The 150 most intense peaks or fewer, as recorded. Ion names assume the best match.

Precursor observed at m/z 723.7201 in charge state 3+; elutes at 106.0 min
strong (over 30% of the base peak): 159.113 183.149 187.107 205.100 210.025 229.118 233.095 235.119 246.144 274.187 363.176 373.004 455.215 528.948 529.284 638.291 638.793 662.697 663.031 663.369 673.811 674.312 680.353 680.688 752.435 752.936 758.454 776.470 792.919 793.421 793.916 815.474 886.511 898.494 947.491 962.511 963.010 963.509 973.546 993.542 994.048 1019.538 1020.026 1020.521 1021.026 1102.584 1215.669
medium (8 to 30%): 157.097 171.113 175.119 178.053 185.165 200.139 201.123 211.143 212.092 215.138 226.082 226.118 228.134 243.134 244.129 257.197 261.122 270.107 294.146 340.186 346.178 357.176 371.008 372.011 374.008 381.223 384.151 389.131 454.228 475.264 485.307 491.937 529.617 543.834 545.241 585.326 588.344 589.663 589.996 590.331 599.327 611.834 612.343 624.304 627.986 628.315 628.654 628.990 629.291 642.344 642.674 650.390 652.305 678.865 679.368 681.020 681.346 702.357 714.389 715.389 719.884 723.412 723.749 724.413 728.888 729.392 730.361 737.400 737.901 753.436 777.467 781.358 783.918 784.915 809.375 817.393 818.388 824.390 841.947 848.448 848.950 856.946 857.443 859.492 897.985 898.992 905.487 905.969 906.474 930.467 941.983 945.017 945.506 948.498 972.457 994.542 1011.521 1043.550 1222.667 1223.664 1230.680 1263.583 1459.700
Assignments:
- y2, 246.144
- y5, 585.326
- y8, 947.491
- b2, 229.118
- b4, 485.307
- b6, 776.470
- b9, 1222.667
- b9(2+), 611.834
- b11(2+), 728.888
- b12(2+), 792.919
- b14(2+), 897.985
- b15(2+), 962.511
- b16(2+), 1019.538
- y2-18, 228.134
- y3-18, 357.176
- y8-17, 930.467
- y16-17(2+), 1020.026
- b3-17, 340.186
- b6-18, 758.454
- b11-18(2+), 719.884
- b12-18(2+), 783.918
- a2, 201.123
- int(PHQ), 363.176
- int(PIEN), 454.228
- int(PHQPIE), 702.357
- int(PYWPHQ), 809.375
- b11(2+) iso1, 729.392
- b6 iso1, 777.467
- b12(2+) iso1, 793.421
- b12(2+) iso2, 793.916
- b14(2+) iso1, 898.494
- b14(2+) iso2, 898.992
- y8 iso1, 948.498
- b15(2+) iso1, 963.010
- b15(2+) iso2, 963.509
- y16-17(2+) iso1, 1020.521
- y16-17(2+) iso2, 1021.026
- b9 iso1, 1223.664
Plausible peptides:
1. LDKKKYPYWPHQPIENL	0.99
Chemical formula: C104H153N25O26 | Calculated monoisotopic mass: 2168.1419 Da | Precursor error: -1.6 ppm | Explained intensity: 29% | Bond coverage: 9 of 16 | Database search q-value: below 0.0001 | Precursor neutral mass: 2168.138 Da | Order taken from the database: L1-D2, K5-Y6, P7-W9, P10-H11, P13-I14

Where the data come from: Species in the dataset: Homo sapiens and Mus musculus. Protein digestion was performed with trypsin. Instrument | Q Exactive.